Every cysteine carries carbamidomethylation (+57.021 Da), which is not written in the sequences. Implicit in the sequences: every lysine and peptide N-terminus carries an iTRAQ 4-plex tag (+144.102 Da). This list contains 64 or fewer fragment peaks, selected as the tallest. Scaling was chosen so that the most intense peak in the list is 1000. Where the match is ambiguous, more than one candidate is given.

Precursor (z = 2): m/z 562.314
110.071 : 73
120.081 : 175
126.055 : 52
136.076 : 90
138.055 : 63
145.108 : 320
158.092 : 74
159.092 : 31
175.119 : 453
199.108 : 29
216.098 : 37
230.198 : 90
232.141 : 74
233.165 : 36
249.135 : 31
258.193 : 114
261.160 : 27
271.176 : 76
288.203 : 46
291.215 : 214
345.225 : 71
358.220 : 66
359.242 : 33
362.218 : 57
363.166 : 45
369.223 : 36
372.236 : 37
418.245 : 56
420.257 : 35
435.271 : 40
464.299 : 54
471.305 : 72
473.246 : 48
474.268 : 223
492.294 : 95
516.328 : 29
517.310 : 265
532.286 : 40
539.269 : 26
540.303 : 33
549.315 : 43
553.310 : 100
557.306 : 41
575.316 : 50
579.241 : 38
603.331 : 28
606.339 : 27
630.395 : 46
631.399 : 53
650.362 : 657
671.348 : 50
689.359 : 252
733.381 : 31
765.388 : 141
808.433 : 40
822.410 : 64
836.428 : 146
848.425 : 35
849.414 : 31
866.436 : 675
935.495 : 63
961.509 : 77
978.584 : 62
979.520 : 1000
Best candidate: LTDTNFLR
ID confidence: firm
Elemental formula: C47[13C]3H82N13[15N]O15
Monoisotopic mass: 1122.6155 Da
Intensity explained: 57%
Protein match: Dynein, axonemal, heavy chain 6 (Dnah6, E9Q0B6)
Taxon: Mus musculus
Measured neutral mass: 1122.613 Da
Order not fixed by the main ion series: none
Identified fragments: y7+ 866.436, y5+ 650.362, y1+ 175.119, cleaved tag 145.108, b5+ 689.359, b3+ 474.268, immonium F 120.081, b6+ 836.428, y6+ 765.388, b1+ 258.193, parent-H2O++ 553.310, a1+ 230.198, y2-NH3+ 271.176, y1-NH3+ 158.092, y3-NH3+ 418.245, b4+ 575.316, b5-H2O+ 671.348, y2+ 288.203, internal TNF 363.166, y4+ 549.315, b4-H2O+ 557.306, a6+ 808.433, y4-NH3+ 532.286, y3+ 435.271, internal TN 216.098, internal FL-CO 233.165, y7-H2O+ 848.425, b2+ 359.242, y7-NH3+ 849.414, internal FL 261.160

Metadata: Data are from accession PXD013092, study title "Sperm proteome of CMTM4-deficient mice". Organism: Mus musculus. Cleavage enzyme: trypsin. The measurements were made on Q Exactive.